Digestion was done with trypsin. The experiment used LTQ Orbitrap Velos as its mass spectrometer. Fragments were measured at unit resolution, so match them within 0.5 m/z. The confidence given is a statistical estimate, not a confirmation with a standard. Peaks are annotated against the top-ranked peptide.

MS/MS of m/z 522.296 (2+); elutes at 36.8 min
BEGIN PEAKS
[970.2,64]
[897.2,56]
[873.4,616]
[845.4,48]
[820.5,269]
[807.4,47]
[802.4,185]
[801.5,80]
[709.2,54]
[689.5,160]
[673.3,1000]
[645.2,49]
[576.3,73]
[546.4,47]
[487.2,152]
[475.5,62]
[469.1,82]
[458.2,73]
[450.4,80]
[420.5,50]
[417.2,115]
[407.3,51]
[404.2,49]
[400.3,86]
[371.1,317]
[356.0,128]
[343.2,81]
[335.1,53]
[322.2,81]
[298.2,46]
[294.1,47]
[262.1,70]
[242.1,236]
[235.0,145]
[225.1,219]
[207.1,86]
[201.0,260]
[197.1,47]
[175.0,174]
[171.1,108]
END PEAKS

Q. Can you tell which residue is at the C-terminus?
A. Lysine (K).

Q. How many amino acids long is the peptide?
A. 11 residues long.

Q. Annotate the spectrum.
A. 404.2 [y4+], 576.3 [y6+ +AT], 673.3 [y7+ +P], 802.4 [y8+ +E], 873.4 [y9+ +A], 171.1 [b2+ +AV], 242.1 [b3+ +A], 371.1 [b4+ +E], 201.0 [y2-NH3+], 225.1 [b3-NH3+], 709.2 [b8-H2O+], 343.2 [a4+], 487.2 [y5-H2O+ or y10++]

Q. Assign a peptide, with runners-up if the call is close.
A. AVAEPATSVAK
Estimated confidence: very strong

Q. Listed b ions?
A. b2, b3 and b4.

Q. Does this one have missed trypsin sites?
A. None were missed.

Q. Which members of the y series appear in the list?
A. y4, y6, y7, y8 and y9.